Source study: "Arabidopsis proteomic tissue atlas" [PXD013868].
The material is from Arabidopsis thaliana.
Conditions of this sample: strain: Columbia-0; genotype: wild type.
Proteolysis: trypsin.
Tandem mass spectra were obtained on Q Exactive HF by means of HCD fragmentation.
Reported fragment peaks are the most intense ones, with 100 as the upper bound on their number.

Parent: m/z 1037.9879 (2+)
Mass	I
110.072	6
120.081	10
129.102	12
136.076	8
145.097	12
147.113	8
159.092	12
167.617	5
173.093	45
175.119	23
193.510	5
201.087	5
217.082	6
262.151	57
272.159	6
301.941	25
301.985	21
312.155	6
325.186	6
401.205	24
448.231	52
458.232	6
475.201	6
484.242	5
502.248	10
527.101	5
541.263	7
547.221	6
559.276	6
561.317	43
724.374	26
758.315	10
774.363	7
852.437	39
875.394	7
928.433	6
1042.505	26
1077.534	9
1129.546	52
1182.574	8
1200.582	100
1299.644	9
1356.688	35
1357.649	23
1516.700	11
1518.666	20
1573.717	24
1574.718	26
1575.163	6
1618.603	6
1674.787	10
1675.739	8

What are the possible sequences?
TALDTGC[Carbamidomethyl]GVASW[Trp->Kynurenin]GAYLWSR
Confidence: 0.90
Runners-up: none close

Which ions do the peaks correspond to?
136.08 immonium Y, 145.10 a2, 159.09 immonium W, 173.09 b2, 175.12 y1, 217.08 int DT, 262.15 y2, 401.21 b4, 448.23 y3, 484.24 b5-H2O, 502.25 b5, 541.26 b6-H2O, 559.28 b6, 561.32 y4, 724.37 y5, 758.32 b8-H2O, 852.44 y7, 875.39 b9, 928.43 b10-H2O, 1042.51 y8, 1129.55 y9, 1182.57 y10-H2O, 1200.58 y10, 1299.64 y11, 1356.69 y12, 1516.70 y13, 1573.72 y14, 1574.72 y14 iso1, 1674.79 y15

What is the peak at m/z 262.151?
For m/z 262.151, the assignment is y2: the last 2 residues (SR), charge 1+.

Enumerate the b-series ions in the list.
b2, b4, b5, b6 and b9.

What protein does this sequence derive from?
Probable methyltransferase PMT2 (At1g26850, B9DFI7), residues 210 to 228.